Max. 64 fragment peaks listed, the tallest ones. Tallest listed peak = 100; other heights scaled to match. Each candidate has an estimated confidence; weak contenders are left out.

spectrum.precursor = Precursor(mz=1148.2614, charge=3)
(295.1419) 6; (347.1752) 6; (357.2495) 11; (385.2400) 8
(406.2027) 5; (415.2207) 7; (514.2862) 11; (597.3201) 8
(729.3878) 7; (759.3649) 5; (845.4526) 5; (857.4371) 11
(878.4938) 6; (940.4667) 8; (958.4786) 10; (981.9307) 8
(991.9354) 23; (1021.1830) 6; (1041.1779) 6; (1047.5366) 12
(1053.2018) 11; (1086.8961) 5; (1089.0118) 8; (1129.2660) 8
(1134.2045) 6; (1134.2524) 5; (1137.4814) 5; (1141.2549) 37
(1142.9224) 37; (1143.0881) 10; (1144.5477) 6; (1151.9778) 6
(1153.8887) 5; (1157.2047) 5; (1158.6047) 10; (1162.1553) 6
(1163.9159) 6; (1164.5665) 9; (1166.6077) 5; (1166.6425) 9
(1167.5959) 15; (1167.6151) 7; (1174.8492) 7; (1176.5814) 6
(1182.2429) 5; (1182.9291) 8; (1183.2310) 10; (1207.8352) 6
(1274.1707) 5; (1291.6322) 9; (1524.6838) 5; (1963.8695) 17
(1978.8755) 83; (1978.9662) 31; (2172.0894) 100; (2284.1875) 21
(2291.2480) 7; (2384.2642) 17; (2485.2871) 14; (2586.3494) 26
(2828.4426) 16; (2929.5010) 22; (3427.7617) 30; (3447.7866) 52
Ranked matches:
1. VSVVETNGATTVLPVGDDGEFDRLPTLTQLNGK (prob. 90%)
Mods: none | Elemental formula: C149H244N40O53 | Bond coverage: 10 of 32 | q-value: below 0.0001 | Protein's organism: Caulobacter vibrioides | Precursor neutral mass: 3441.762 Da | Residues whose order the peaks leave open: V1-V3, G8-A9, P14-K33
Labelled peaks: {"y20": 2172.0894, "y24": 2586.3494, "y28": 2929.5010, "y22": 2384.2642, "y27": 2828.4426, "y23": 2485.2871, "b5": 514.2862, "b9": 857.4371, "y30 3+": 1053.2018, "a4": 357.2495, "b10": 958.4786, "b12": 1158.6047, "y21 2+": 1143.0881, "b4": 385.2400, "b6-H2O": 597.3201, "b10-H2O": 940.4667, "b7": 729.3878, "int. SVVE": 415.2207}

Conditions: Organism(s): Caulobacter vibrioides NA1000. Recorded for this sample: strain: NA1000; material: whole cells. Enzymatic digestion was performed using trypsin. Instrument: timsTOF Pro.